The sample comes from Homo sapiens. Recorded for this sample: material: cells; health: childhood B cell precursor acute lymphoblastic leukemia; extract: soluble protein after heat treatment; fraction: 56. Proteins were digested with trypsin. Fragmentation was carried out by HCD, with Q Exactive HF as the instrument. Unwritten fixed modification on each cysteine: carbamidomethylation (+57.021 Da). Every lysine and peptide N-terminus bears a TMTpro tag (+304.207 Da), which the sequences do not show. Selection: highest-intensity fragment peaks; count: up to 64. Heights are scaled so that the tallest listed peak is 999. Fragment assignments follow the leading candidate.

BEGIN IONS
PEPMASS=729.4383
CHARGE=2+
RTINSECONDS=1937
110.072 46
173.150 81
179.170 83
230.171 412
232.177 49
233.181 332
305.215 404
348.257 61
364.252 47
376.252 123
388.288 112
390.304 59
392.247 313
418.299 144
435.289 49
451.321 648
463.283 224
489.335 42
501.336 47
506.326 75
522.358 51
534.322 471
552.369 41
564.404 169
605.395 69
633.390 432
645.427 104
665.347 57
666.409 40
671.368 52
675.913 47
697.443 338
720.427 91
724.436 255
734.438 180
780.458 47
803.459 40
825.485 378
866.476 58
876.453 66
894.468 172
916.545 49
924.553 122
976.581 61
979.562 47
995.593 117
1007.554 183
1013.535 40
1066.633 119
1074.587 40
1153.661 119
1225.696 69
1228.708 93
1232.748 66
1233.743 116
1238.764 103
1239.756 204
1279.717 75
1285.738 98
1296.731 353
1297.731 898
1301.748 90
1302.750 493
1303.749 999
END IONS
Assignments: 451.32 [y1] | 534.32 [b3] | 633.39 [b4] | 305.22 [whole tag] | 825.49 [y4] | 392.25 [b1] | 724.44 [y3] | 463.28 [b2] | 1007.55 [b7] | 734.44 [b5] | 894.47 [b6] | 564.40 [y2] | 924.55 [y5] | 1066.63 [y7] | 995.59 [y6] | 720.43 [p-H2O 2+] | 506.33 [a3] | 605.40 [a4] | 876.45 [b6-H2O] | 866.48 [a6] | 435.29 [a2] | 364.25 [a1] | 979.56 [a7]
Possible identities: {"SAAVTCLK": "very strong"}
Chemical formula: C51[13C]14H114N12[15N]4O18S; Mass error: +3.5 ppm; Intensity explained: 42%; Bonds covered: 7 of 7; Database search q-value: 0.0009; From protein: Serine-protein kinase ATM (ATM, Q13315); Location: 1731-1738; Measured neutral mass: 1456.862 Da